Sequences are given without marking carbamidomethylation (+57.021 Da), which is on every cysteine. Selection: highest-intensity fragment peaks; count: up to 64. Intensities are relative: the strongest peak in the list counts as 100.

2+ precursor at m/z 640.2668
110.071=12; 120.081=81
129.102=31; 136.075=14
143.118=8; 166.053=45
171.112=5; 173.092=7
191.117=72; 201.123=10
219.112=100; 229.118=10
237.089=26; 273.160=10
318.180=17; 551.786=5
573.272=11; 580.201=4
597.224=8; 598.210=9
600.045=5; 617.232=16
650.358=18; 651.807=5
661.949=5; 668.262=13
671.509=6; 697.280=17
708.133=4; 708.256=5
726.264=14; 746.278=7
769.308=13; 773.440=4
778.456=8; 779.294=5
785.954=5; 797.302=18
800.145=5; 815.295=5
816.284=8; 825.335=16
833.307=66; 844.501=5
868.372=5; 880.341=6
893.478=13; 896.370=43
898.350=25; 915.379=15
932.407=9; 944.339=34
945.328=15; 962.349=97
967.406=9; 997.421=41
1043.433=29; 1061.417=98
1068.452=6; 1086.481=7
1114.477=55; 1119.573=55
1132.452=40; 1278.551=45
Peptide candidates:
- FAVESEHDQAM[Oxidation], confident
PTMs: oxidation on M11; Chemical formula: C53H78N14O21S; Mass error: +0.3 ppm; Share of listed intensity explained: 69%; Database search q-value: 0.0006; Measured neutral mass: 1278.519 Da; Order not fixed by the main ion series: H7-D8
Assignments:
- 166.053: y1
- 237.089: y2
- 617.232: y5
- 746.278: y6
- 833.307: y7
- 962.349: y8
- 1061.417: y9
- 1132.452: y10
- 219.112: b2
- 318.180: b3
- 915.379: b8
- 1043.433: b9
- 1114.477: b10
- 173.092: y2-CH4SO
- 769.308: y7-CH4SO
- 815.295: y7-H2O
- 816.284: y7-NH3
- 898.350: y8-CH4SO
- 944.339: y8-H2O
- 945.328: y8-NH3
- 997.421: y9-CH4SO
- 1068.452: y10-CH4SO
- 191.117: a2
- 1086.481: a10
- 143.118: AV-CO internal
- 171.112: AV internal
- 201.123: VE-CO internal
- 229.118: VE internal
- 110.071: imm. H
- 120.081: imm. F

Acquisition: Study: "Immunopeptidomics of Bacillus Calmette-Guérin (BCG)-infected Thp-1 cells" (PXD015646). The sample: organism: Homo sapiens infected with Mycobacterium bovis BCG; strain: THP-1; material: macrophage-like cells (PMA-differentiated); treatment: infection with BCG-GFP; extract: HLA class I-bound peptides (W6/32 immunoprecipitation); fraction: pooled even HPLC fractions. Which protease was used? None; the peptides were measured undigested. Acquisition was done on Orbitrap Fusion Lumos.